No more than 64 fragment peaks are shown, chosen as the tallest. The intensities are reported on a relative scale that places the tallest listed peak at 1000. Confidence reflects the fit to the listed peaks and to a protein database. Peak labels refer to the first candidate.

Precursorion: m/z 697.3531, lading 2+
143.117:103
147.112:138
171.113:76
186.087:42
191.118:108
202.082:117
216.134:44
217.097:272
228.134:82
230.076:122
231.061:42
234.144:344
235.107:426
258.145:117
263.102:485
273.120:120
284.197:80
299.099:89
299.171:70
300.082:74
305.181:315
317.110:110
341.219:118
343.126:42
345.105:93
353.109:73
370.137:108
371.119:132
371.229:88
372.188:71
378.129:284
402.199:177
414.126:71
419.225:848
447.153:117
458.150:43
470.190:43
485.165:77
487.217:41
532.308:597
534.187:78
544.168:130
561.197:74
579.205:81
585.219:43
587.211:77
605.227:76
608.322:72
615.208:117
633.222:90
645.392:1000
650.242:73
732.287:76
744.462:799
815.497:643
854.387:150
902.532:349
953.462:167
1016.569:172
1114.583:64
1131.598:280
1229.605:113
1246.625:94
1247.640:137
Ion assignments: 143.117 -> internal-AV-28, 147.112 -> y1, 171.113 -> internal-AV, 186.087 -> internal-NA, 202.082 -> internal-NS, 216.134 -> y2-18, 228.134 -> internal-IN, 230.076 -> internal-DN, 231.061 -> internal-DD, 234.144 -> y2, 235.107 -> a2, 258.145 -> internal-SAV, 263.102 -> b2, 273.120 -> internal-NSA, 284.197 -> internal-AVL, 299.099 -> internal-DNS-18, 299.171 -> internal-INA, 305.181 -> y3, 317.110 -> internal-DNS, 341.219 -> internal-LIN, 345.105 -> internal-DDN, 371.229 -> internal-SAVL, 372.188 -> internal-NSAV, 378.129 -> b3, 402.199 -> y4-17, 419.225 -> y4, 532.308 -> y5, 561.197 -> b5-18, 579.205 -> b5, 645.392 -> y6, 650.242 -> b6, 732.287 -> b7-17, 744.462 -> y7, 815.497 -> y8, 902.532 -> y9, 1016.569 -> y10, 1131.598 -> y11, 1229.605 -> y12-17, 1246.625 -> y12
Peptide call: FDDNSAVLINASK (prob. 99%)
Mods: none
Calculated monoisotopic mass: 1392.6885 Da
Matched intensity: 79%
Cleavages seen: 12 of 12
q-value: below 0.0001
From protein: Large ribosomal subunit protein uL14 (rplN, Q6MJ24)
Protein positions: 79-91
Protein's organism: Bdellovibrio bacteriovorus
Stretches of unproven order: none

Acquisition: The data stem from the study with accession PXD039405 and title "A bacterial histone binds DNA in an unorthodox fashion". Conditions of this sample: organism: Bdellovibrio bacteriovorus; material: cells; extract: whole cell extract; method: Q Exactive, HCD, 120 min gradient. Proteins were subjected to digestion with trypsin. The fragments were produced by HCD.